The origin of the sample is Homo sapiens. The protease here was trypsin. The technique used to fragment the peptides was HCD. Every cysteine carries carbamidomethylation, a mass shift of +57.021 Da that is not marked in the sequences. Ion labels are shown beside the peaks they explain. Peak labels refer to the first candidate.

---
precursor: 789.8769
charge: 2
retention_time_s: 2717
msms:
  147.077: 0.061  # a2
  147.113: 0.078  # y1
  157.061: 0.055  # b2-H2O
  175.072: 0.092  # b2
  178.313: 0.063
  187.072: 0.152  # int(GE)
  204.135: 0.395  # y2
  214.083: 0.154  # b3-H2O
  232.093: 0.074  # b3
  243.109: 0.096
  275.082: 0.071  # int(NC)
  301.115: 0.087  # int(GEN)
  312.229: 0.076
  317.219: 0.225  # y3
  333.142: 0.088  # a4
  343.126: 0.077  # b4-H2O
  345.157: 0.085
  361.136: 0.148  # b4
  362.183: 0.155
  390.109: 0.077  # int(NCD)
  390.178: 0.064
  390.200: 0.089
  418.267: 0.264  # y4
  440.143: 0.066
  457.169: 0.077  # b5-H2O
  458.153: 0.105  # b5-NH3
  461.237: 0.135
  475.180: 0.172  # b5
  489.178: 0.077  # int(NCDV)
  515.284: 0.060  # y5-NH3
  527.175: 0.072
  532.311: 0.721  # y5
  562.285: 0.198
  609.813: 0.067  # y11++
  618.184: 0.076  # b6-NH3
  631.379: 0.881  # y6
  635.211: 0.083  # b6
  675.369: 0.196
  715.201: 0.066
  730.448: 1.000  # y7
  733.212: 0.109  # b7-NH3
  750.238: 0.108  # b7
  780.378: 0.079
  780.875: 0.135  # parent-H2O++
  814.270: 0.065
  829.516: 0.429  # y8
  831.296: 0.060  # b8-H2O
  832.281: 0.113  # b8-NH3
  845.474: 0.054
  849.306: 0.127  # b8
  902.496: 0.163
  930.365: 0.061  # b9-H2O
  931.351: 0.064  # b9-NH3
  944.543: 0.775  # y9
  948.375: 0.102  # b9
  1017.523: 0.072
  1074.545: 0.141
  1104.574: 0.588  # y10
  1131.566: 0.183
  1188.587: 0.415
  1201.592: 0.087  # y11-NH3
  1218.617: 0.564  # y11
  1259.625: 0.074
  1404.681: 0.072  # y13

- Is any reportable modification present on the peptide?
  Nope.

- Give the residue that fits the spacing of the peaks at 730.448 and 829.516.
  gap=99.068; residue=valine (V); residue mass=99.068

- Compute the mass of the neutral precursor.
  1577.739 Da = 2 × (m/z − 1.00728).

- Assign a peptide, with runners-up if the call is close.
  SSGENCDVVVNTLGK
Estimated confidence: 99%

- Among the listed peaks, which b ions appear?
  b2, b3, b4, b5, b6, b7, b8 and b9.

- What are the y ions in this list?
  y1, y2, y3, y4, y5, y6, y7, y8, y9, y10, y11 and y13.

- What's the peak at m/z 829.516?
  Peak m/z 829.516 -> y8: the last 8 residues (VVVNTLGK), charge 1+.